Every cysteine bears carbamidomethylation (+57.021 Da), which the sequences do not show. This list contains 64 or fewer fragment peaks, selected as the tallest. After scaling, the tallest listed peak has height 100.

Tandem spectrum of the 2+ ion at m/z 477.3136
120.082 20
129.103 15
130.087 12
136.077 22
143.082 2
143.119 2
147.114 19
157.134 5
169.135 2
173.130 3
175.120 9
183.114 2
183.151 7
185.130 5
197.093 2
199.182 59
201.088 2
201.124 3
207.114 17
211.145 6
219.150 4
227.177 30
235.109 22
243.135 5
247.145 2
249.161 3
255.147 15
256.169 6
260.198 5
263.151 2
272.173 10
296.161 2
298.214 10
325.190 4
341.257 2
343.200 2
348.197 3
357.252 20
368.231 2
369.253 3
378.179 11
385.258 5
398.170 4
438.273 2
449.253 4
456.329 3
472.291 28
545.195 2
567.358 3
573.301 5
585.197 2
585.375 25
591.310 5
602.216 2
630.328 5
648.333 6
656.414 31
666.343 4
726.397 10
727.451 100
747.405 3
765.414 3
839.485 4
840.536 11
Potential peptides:
- LLAALSLPR, 0.99
Modified residues: none
Chemical formula: C44H80N12O11
Precursor error: +6.0 ppm
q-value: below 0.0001
Precursor neutral mass: 952.613 Da
Order not shown by the fragments: none
What each peak is: {"internal AA": 143.08, "internal LA-CO": 157.13, "internal LS-CO": 173.13, "y1+": 175.12, "internal LS-H2O": 183.11, "internal LP-CO": 183.15, "internal LA": 185.13, "a2+": 199.18, "internal LS": 201.12, "internal LP": 211.15, "b2+": 227.18, "y2-NH3+": 255.15, "internal LAA": 256.17, "y2+": 272.17, "b3+": 298.21, "a4+": 341.26, "internal AALS": 343.20, "y3-NH3+": 368.23, "b4+": 369.25, "y3+": 385.26, "y4+": 472.29, "y5+": 585.38, "y6+": 656.41, "y7+": 727.45, "y8+": 840.54}

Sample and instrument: Species of origin: Arabidopsis thaliana. The sample: strain: Col-0; genotype: wild type; material: seedlings (cotyledons); treatment: lincomycin; time: 6 days after sowing; extract: soluble protein fraction. Digestion protease: trypsin. Mass spectrometer used: Q Exactive.